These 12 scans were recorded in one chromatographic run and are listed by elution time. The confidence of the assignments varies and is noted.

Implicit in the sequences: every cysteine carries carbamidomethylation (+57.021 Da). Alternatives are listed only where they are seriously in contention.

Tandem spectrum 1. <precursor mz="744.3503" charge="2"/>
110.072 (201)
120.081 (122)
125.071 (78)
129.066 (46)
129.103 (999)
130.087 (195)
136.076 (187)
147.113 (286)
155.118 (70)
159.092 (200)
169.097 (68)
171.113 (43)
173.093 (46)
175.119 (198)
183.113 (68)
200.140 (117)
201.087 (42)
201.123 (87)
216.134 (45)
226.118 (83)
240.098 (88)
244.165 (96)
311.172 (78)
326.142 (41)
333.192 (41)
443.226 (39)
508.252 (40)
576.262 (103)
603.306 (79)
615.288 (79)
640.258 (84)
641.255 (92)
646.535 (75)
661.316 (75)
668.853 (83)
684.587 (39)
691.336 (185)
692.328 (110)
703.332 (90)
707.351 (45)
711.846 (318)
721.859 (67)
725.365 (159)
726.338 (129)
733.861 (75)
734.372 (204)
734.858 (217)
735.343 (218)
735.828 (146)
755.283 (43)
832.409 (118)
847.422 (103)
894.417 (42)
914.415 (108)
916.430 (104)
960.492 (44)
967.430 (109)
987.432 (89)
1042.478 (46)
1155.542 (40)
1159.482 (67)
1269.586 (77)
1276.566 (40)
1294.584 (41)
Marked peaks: y(1) = 147.113, y(2) = 333.192, y(4) = 640.258, y(5) = 755.283, y(8) = 1159.482, b(2) = 200.140, b(7) = 847.422, y(1)-H2O = 129.103, y(1)-NH3 = 130.087, y(4)-CH4SO = 576.262, y(7)-CH4SO = 967.430, y(10)-CH4SO = 1294.584, b(2)-NH3 = 183.113, b(3)-NH3 = 311.172, parent-CH4SO^2 = 711.846, parent-NH3^2 = 735.343, imm Y = 136.076, imm W = 159.092, y(4) M+1 = 641.255
Possible sequences:
1. KAQQYLDM[Oxidation]CWK as its M+1 isotope [high]
Observed mass: 1486.686 Da (M+1 peak)

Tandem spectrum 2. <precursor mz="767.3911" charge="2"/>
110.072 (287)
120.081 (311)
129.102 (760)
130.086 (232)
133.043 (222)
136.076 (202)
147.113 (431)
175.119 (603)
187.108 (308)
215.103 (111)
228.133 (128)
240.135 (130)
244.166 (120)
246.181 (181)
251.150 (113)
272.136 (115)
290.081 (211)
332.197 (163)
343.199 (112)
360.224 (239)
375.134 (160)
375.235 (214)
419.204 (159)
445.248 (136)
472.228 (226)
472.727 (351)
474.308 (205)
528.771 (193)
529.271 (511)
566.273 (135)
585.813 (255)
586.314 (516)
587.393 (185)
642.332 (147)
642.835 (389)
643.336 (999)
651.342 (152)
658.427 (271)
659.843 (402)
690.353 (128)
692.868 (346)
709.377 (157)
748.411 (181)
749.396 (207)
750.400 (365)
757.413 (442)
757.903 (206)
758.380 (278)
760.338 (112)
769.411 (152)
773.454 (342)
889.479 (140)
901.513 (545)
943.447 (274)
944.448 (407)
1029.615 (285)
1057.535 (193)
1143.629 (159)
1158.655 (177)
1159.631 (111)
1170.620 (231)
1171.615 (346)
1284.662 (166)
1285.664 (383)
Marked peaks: y(1) = 175.119, y(3) = 375.235, y(4) = 474.308, y(5) = 587.393, y(6) = 658.427, y(7) = 773.454, y(8) = 901.513, y(9) = 1029.615, y(10) = 1158.655, y(11)^2 = 659.843, y(12)^2 = 709.377, b(2) = 215.103, b(3) = 375.134, b(6) = 760.338, y(11)-NH3^2 = 651.342, a(2) = 187.108, parent-NH3^2 = 758.380, imm C(cam) = 133.043
Possible sequences:
1. DVCEKQDALVSLR as its M+1 isotope [high]
Observed mass: 1532.768 Da (M+1 peak)

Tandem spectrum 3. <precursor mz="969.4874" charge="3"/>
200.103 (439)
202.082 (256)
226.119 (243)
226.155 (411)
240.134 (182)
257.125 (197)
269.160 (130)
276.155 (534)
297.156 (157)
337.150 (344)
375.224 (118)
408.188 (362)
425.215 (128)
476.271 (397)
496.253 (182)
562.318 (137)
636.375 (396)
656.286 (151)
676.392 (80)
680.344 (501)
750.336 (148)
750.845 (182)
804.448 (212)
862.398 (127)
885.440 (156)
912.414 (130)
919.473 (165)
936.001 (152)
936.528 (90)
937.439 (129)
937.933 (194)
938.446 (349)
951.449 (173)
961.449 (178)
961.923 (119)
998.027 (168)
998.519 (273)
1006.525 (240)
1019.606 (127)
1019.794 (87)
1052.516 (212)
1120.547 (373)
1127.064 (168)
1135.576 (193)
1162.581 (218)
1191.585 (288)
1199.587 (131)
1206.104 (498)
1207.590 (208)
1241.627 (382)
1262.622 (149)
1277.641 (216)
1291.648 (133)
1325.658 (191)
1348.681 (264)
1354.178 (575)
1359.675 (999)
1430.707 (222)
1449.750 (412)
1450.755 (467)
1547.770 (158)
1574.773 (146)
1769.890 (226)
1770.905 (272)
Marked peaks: y(2) = 276.155, y(3) = 375.224, y(4) = 476.271, y(6) = 676.392, y(7) = 804.448, y(8) = 919.473, y(10) = 1120.547, y(11) = 1191.585, y(12) = 1262.622, y(13) = 1359.675, y(13)^2 = 680.344, y(14) = 1430.707, y(17) = 1769.890, y(17)^2 = 885.440, y(19)^2 = 998.027, y(21)^2 = 1127.064, y(22)^2 = 1162.581, y(23)^2 = 1206.104, y(24)^2 = 1241.627, y(26)^2 = 1325.658, y(27)^2 = 1354.178, b(2) = 200.103, b(3) = 257.125, b(5) = 425.215, b(6) = 496.253, b(10) = 912.414, b(16) = 1547.770, b(4)-NH3 = 337.150, b(5)-NH3 = 408.188, b(25)-NH3^2 = 1207.590, int NS = 202.082, int GPA = 226.119, int PK = 226.155, int PAA = 240.134, int GPAA = 297.156, int PKPVE[Methyl]A = 636.375, y(19)^2 M+1 = 998.519, y(17) M+1 = 1770.905
Possible sequences:
1. AQGPAASAEEPKPVE[Methyl]APAANSDQTVTVKE [fairly high]
Observed mass: 2905.440 Da

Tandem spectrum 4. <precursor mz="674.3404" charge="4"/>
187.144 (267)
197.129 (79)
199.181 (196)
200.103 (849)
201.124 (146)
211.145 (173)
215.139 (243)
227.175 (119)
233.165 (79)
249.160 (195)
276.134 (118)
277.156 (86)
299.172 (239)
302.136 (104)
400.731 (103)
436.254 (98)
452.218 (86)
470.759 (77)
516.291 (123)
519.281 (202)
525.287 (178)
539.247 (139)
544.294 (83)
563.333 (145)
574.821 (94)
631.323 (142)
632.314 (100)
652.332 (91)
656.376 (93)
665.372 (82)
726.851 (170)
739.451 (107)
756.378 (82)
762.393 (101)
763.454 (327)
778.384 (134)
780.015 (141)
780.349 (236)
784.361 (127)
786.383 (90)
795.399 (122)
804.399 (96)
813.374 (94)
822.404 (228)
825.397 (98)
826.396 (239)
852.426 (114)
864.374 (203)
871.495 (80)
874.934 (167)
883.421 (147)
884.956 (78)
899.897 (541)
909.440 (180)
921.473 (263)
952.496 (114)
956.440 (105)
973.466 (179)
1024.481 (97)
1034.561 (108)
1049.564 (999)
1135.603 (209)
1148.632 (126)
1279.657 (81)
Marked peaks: y(4) = 452.218, y(5) = 539.247, y(6) = 652.332, y(8) = 826.396, y(9) = 973.466, b(4) = 519.281, b(7)^2 = 400.731, b(8) = 871.495, b(8)^2 = 436.254, b(12) = 1279.657, b(16)^2 = 804.399, y(9)-NH3 = 956.440, b(9)-H2O^2 = 470.759, b(10)-H2O^2 = 544.294, b(12)-H2O^2 = 631.323, b(16)-H2O^2 = 795.399, b(17)-NH3^2 = 852.426
Possible sequences:
1. RHPQPLAASFSSPGSSLFSSLSSAM[Oxidation]K as its M+1 isotope [fairly high]
Observed mass: 2693.332 Da (M+1 peak)

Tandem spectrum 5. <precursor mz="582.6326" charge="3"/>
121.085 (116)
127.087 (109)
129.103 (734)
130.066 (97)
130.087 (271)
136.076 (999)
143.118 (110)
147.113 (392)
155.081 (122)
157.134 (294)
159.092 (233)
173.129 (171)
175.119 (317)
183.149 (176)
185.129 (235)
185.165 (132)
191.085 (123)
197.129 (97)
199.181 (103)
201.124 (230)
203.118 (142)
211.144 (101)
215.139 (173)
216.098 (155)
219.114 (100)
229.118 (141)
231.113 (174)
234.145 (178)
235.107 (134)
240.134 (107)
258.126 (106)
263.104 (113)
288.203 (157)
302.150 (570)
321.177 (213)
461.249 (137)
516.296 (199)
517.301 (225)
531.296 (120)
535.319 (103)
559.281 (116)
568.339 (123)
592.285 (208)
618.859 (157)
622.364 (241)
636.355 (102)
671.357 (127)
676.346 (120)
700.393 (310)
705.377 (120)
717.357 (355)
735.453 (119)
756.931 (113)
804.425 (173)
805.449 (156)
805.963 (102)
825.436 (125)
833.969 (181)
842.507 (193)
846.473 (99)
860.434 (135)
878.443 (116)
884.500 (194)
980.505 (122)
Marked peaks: y(1) = 147.113, y(4) = 535.319, y(5) = 622.364, y(6) = 735.453, y(1)-H2O = 129.103, y(1)-NH3 = 130.087, y(7)-NH3 = 846.473, b(4)-NH3^2 = 231.113
Possible sequences:
1. MAFKQM[Oxidation]EQISQFLK as its M+1 isotope [medium]
2. M[Oxidation]AFKQMEQISQFLK as its M+1 isotope [very low]
The peaks do not settle the modification site.
Observed mass: 1744.876 Da (M+1 peak)

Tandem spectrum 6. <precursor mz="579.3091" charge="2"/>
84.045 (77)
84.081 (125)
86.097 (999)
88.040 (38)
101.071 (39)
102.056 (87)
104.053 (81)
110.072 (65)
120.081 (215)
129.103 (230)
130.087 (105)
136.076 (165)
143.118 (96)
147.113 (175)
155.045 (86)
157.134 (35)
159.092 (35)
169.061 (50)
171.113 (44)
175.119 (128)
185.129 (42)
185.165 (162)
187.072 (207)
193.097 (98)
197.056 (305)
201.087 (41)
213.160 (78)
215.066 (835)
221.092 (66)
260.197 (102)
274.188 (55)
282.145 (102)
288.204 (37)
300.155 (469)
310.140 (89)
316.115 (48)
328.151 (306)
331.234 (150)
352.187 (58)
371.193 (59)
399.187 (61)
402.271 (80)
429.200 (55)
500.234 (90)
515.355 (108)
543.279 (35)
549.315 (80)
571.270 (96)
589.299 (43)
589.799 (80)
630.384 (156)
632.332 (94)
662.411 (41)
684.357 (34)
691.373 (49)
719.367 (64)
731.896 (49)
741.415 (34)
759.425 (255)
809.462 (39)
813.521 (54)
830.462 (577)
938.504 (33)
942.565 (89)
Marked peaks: y(1) = 147.113, y(2) = 260.197, y(3) = 331.234, y(4) = 402.271, y(5) = 515.355, y(6) = 630.384, y(7) = 759.425, y(8) = 830.462, b(2) = 215.066, b(3) = 328.151, b(4) = 399.187, y(1)-H2O = 129.103, y(1)-NH3 = 130.087, y(7)-H2O = 741.415, b(2)-H2O = 197.056, b(3)-H2O = 310.140, a(2) = 187.072, a(3) = 300.155, a(4) = 371.193, int GL-CO = 143.118, int LA-CO = 157.134, int GL = 171.113, int LA = 185.129, int AE = 201.087, int AED = 316.115, int LAED = 429.200, imm E-H2O = 84.045, imm K-NH3 = 84.081, imm L/I = 86.097, imm D = 88.040, imm E = 102.056
Possible sequences:
1. [Acetyl]-DGLAEDLAALK [medium]
Observed mass: 1156.604 Da

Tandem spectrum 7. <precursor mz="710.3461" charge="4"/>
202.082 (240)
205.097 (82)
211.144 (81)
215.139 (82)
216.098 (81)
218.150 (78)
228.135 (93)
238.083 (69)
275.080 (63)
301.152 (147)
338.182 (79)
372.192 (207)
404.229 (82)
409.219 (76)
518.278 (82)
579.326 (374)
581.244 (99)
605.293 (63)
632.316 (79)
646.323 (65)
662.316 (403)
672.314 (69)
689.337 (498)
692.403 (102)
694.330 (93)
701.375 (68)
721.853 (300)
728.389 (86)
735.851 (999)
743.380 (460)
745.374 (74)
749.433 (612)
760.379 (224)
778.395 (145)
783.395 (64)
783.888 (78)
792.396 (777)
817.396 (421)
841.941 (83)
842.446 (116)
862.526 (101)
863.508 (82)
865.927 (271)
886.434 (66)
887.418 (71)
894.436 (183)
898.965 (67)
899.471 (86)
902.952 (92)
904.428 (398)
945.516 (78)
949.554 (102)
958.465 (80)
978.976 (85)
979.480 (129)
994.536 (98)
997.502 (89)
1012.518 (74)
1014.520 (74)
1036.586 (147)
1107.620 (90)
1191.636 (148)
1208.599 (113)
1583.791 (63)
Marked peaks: none
Possible sequences: not identified
Observed mass: 2837.355 Da

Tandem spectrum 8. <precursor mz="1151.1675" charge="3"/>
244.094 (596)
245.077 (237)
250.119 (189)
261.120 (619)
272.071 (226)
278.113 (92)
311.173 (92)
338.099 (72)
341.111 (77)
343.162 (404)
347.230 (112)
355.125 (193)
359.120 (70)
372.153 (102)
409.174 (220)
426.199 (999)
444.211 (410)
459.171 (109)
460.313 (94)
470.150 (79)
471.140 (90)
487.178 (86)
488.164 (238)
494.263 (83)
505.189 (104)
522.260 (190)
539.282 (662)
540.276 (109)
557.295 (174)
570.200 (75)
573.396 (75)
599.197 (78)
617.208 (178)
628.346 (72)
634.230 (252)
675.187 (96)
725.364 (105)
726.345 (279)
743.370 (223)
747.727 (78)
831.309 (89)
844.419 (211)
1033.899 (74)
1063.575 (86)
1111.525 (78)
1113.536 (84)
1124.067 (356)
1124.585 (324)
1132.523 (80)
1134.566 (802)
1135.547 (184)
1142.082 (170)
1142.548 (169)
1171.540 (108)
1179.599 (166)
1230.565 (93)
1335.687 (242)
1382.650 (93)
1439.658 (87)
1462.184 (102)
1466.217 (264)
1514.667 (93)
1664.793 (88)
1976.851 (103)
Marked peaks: y(2) = 261.120, y(4) = 505.189, y(5) = 634.230, b(3) = 343.162, b(4) = 444.211, b(5) = 557.295, b(6) = 743.370, b(7) = 844.419, y(2)-NH3 = 244.094, y(3)-H2O = 372.153, y(4)-H2O = 487.178, y(4)-NH3 = 488.164, y(5)-NH3 = 617.208, y(7)-NH3 = 831.309, y(13)-NH3 = 1514.667, b(4)-H2O = 426.199, b(5)-H2O = 539.282, b(5)-NH3 = 540.276, b(6)-H2O = 725.364, b(6)-NH3 = 726.345, int ED = 245.077, int DEN-H2O = 341.111, int DEN = 359.120, int DVED = 459.171
Possible sequences:
1. DNLTLWTSDMQGDGEEQNKEALQDVEDENQ [fairly high]
Observed mass: 3450.481 Da

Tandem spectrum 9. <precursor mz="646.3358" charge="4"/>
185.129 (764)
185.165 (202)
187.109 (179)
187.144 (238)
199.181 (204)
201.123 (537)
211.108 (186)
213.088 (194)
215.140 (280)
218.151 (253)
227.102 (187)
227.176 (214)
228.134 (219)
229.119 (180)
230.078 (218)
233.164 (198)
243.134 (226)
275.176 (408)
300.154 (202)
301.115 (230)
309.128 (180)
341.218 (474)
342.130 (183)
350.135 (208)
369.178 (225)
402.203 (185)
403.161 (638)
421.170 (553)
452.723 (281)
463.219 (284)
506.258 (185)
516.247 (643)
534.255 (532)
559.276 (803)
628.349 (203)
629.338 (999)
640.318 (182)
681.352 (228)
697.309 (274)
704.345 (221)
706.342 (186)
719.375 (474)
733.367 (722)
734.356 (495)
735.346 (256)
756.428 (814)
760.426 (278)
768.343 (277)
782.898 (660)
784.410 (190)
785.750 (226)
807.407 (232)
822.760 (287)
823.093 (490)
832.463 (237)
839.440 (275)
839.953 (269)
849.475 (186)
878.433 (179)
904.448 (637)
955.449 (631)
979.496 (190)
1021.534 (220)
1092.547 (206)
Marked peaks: y(2) = 218.151, y(5) = 559.276, y(6) = 706.342, y(8) = 904.448, y(8)^2 = 452.723, b(6) = 697.309, b(7) = 768.343, b(10)^2 = 534.255, b(13)^2 = 733.367, b(14)^2 = 782.898, b(15)^2 = 839.440, y(2)-NH3 = 201.123, b(7)-CH4SO = 704.345, int ALD = 300.154, int PED = 342.130
Possible sequences:
1. M[Oxidation]HNLNAALDALREVLPTFPEDAK as its M+1 isotope [fairly high]
Observed mass: 2581.314 Da (M+1 peak)

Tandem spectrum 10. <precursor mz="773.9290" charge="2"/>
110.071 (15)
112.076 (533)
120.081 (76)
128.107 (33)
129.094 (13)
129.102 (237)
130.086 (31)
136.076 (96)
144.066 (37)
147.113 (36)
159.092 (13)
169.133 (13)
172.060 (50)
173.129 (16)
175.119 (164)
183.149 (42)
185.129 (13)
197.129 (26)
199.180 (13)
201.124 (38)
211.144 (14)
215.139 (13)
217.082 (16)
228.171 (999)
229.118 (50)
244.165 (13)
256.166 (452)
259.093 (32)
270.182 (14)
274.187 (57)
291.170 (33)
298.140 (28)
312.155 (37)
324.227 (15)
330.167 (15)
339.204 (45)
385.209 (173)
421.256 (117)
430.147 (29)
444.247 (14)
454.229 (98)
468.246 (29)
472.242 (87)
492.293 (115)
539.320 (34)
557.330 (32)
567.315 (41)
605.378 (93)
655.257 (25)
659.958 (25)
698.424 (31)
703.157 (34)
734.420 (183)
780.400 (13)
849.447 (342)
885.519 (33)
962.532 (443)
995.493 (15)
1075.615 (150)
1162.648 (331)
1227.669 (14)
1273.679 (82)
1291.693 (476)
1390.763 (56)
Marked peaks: y(1) = 175.119, y(2) = 274.187, y(3) = 421.256, y(4) = 492.293, y(5) = 605.378, y(6) = 734.420, y(7) = 849.447, y(8) = 962.532, y(9) = 1075.615, y(10) = 1162.648, y(11) = 1291.693, y(12) = 1390.763, b(2) = 256.166, b(3) = 385.209, b(4) = 472.242, b(11) = 1273.679, b(4)-H2O = 454.229, b(5)-H2O = 567.315, a(1) = 129.102, a(2) = 228.171, a(4) = 444.247, int SL-CO = 173.129, int LA = 185.129, int SL = 201.124, int ES = 217.082, int VE = 229.118, int ESL-H2O = 312.155, int ESL = 330.167, imm F = 120.081
Possible sequences:
1. K[Formyl]VESLLDELAFVR [fairly high]
Observed mass: 1545.843 Da

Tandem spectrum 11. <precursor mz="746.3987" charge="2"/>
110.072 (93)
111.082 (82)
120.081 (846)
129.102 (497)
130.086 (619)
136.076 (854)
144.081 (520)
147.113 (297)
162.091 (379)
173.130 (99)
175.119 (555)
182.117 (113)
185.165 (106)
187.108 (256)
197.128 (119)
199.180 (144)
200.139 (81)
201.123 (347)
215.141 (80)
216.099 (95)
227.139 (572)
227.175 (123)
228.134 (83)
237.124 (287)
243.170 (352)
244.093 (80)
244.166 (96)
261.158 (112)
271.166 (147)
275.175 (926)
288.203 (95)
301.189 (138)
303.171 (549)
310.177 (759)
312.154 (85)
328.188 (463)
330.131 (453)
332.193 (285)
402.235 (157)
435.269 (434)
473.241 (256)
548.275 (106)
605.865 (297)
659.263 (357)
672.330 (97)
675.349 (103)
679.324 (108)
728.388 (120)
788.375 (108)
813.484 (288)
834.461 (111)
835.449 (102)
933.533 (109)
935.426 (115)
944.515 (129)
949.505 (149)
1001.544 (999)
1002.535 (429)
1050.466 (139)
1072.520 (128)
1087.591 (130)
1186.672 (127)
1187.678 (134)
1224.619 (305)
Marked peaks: y(1) = 147.113, y(2) = 244.166, y(3) = 301.189, y(4) = 402.235, y(8) = 813.484, y(9) = 944.515, y(10) = 1001.544, b(2) = 227.139, b(3) = 328.188, b(5) = 548.275, y(1)-H2O = 129.102, y(1)-NH3 = 130.086, b(3)-H2O = 310.177, b(4)-H2O = 473.241, imm Y = 136.076
Possible sequences:
1. [Formyl]-VVTYGMANLLTGPK [fairly high]
Observed mass: 1490.783 Da

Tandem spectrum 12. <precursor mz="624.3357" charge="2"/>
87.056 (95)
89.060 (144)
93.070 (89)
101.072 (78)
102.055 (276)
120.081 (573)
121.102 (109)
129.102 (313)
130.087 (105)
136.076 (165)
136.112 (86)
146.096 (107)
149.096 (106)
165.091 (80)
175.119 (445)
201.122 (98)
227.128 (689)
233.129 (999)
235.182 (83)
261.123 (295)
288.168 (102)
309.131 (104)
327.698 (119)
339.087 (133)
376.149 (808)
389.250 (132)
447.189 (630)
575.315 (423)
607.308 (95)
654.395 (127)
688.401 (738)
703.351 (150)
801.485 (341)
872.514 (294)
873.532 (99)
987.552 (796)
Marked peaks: y(1) = 175.119, y(3) = 389.250, y(5) = 575.315, y(6) = 688.401, y(7) = 801.485, y(8) = 872.514, y(9) = 987.552, b(2) = 261.123, b(3) = 376.149, b(4) = 447.189, a(2) = 233.129, imm F = 120.081
Possible sequences:
1. [Delta:H(2)C(2)]-SFDALLADLTR [medium]
Observed mass: 1246.657 Da

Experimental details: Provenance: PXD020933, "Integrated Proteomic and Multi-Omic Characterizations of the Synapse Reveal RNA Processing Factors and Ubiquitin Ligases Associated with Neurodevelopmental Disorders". Organisms in this study: Homo sapiens and Mus musculus. Sample conditions: strain: hiPSC-derived induced neurons; material: induced neurons; time: 3 weeks; extract: postsynaptic density fraction. Digestion was done with trypsin. Recorded with HCD fragmentation (instrument: Q Exactive).